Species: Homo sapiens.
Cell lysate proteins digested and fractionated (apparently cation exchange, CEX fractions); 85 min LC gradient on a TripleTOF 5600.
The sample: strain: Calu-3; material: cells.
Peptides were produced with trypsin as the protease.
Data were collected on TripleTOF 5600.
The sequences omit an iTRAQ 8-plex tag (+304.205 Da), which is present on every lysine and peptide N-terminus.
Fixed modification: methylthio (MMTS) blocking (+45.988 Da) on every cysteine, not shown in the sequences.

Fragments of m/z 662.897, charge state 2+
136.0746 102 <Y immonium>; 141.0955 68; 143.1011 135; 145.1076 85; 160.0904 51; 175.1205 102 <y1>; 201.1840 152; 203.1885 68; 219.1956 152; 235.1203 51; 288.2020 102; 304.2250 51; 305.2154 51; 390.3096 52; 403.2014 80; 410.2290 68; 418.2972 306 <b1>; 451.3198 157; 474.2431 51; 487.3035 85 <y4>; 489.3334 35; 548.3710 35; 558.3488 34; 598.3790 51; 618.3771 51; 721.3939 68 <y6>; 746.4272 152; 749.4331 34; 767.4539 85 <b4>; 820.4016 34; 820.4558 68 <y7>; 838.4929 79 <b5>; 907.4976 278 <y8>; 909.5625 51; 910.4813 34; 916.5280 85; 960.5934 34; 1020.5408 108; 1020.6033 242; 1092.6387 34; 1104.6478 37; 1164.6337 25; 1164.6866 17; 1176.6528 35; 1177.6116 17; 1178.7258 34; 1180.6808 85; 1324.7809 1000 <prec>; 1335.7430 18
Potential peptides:
1. LSVYAALQR (confidence 0.98)
Mods: only the fixed ones | Elemental formula: C53[13C]7H101N16[15N]O16 | Share of listed intensity explained: 45% | Bonds covered: 6 of 8 | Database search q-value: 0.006 | From protein: Plectin (PLEC, Q15149) | Position in protein: 2847-2855 | Neutral mass: 1323.779 Da | Order not shown by the fragments: A6-Q8